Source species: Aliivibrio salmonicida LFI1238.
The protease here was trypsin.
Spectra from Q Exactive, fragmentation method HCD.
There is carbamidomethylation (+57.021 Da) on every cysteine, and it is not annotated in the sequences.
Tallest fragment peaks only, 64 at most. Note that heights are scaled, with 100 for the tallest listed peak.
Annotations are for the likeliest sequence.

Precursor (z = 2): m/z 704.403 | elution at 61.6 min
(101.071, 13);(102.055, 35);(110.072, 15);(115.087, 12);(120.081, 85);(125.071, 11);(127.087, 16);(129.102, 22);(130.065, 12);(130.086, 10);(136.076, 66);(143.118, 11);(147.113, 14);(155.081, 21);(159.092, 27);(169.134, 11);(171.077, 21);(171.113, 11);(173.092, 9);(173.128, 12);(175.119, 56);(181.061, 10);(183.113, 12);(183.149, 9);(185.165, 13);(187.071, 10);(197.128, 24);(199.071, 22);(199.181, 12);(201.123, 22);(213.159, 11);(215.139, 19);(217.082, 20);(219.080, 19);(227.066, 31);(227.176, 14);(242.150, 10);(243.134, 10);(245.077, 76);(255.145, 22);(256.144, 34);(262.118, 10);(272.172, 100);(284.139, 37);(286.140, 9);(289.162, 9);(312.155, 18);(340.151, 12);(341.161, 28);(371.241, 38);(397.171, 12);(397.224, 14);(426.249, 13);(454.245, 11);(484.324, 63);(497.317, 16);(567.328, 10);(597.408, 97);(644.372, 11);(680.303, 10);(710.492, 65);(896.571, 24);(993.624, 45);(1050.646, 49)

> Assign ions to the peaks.
175.12 [y1] | 272.17 [y2] | 371.24 [y3] | 484.32 [y4] | 597.41 [y5] | 710.49 [y6] | 896.57 [y7] | 993.62 [y8] | 497.32 [y8 2+] | 1050.65 [y9] | 245.08 [b2] | 255.15 [y2-NH3] | 227.07 [b2-H2O] | 340.15 [b3-H2O] | 397.17 [b4-H2O] | 680.30 [b6-H2O] | 102.06 [a1] | 217.08 [a2] | 127.09 [internal GP-CO] | 143.12 [internal IG-CO] | 155.08 [internal GP] | 169.13 [internal VP-CO] | 171.11 [internal IG] | 185.17 [internal LV-CO] | 197.13 [internal VP] | 199.18 [internal LI-CO] | 213.16 [internal LV] | 227.18 [internal LI] | 256.14 [internal PW-CO] | 284.14 [internal PW] | 286.14 [internal DIG] | 341.16 [internal GPW] | 397.22 [internal PWL] | 454.25 [internal IGPW] | 159.09 [imm(W)]

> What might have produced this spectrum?
EDIGPWLILVPR (confidence 99%)

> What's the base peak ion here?
m/z 272.172 corresponds to y2, i.e. the last 2 residues (PR), charge 1+.

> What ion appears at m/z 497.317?
Ion: y8 2+. m/z: 497.317. Corresponds to the last 8 residues (PWLILVPR), charge 2+.

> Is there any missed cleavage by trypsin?
Count: 0.